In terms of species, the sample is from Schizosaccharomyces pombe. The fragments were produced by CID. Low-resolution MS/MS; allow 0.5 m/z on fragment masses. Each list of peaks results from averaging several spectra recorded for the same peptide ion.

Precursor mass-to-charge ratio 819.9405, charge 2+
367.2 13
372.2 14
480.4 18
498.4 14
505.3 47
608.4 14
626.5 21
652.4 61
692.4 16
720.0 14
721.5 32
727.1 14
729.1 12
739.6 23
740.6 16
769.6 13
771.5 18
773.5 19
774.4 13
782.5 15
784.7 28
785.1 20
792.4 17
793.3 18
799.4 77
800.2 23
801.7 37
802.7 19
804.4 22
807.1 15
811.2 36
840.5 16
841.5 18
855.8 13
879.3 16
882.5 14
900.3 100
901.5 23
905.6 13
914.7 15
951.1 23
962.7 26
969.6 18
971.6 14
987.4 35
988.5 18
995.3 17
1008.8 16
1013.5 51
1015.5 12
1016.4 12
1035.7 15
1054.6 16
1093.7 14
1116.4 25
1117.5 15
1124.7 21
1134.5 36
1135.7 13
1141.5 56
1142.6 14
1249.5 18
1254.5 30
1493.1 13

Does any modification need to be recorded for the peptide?
No, none.

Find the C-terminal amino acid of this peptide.
Lysine (K)

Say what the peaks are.
367.2 -> b4-H2O | 372.2 -> y3-H2O | 480.4 -> b5-H2O | 498.4 -> b5 | 505.3 -> y4 | 608.4 -> b6-H2O | 626.5 -> b6 | 652.4 -> y5 | 720.0 -> y12^2 | 721.5 -> b7-H2O | 739.6 -> b7 | 799.4 -> y6 | 811.2 -> precursor-H2O^2 | 840.5 -> b8 | 882.5 -> y7-H2O | 900.3 -> y7 | 969.6 -> b9-H2O | 987.4 -> b9 | 988.5 -> b9+i | 1013.5 -> y8 | 1134.5 -> b10 | 1135.7 -> b10+i | 1141.5 -> y9 | 1142.6 -> y9+i | 1249.5 -> b11 | 1254.5 -> y10

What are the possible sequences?
* SLALLQLTFFDENK	near certain, 99%

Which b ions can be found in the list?
b5, b6, b7, b8, b9, b10 and b11.